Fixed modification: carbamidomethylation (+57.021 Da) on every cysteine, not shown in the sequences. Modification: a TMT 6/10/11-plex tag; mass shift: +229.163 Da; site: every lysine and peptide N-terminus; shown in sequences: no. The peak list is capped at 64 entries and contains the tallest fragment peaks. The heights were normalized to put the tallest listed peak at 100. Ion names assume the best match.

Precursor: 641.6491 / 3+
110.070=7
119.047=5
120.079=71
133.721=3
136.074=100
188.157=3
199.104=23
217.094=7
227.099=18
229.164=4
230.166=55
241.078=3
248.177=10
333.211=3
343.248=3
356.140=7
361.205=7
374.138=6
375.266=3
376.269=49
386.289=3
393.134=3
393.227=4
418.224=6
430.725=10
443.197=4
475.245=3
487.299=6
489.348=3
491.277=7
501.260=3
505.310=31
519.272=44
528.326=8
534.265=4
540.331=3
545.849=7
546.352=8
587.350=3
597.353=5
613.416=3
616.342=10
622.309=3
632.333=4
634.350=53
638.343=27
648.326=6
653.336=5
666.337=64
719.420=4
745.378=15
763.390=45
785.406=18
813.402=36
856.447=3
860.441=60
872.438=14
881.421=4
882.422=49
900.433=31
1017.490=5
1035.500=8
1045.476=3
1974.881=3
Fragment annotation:
y1 +K 376.27
y2 +E 505.31
y3 +E 634.35
y4 +E 763.39
y5 +P 860.44
y5++ 430.73
b1 +M 361.21
b2 +G 418.22
b3 +T 519.27
b4 +F 666.34
b5 +F 813.40
b6 +S 900.43
y2-H2O 487.30
y3-H2O 616.34
y4-H2O 745.38
b3-H2O 501.26
b4-H2O 648.33
b6-H2O 882.42
b7-H2O 1045.48
a1 333.21
a3 491.28
a4 638.34
a5 785.41
a6 872.44
PE-CO internal 199.10
PE internal 227.10
PEE internal 356.14
imm(F) 120.08
imm(Y) 136.07
cleaved tag 230.17
Sequence: MGTFFSYPEEEK, 99%
PTMs: only the fixed ones; Chemical formula: C83[13C]8H133N15[15N]2O26S; Precursor mass error: -14.7 ppm; Bond coverage: 11 of 11; Protein match: SAM and SH3 domain-containing protein 1 (Sash1, P59808); Residues: 362-373; Order not shown by the fragments: none

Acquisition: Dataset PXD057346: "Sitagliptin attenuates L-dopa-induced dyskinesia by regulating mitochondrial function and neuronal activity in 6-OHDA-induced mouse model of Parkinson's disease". The sample was sourced from Mus musculus. Experimental condition: run type: fraction series; material: striatum; mixed conditions: vehicle + L-dopa and sitagliptin + L-dopa; fraction: fraction 03. Digested with trypsin. The instrument in this experiment was Orbitrap Exploris 240; ions were fragmented by HCD.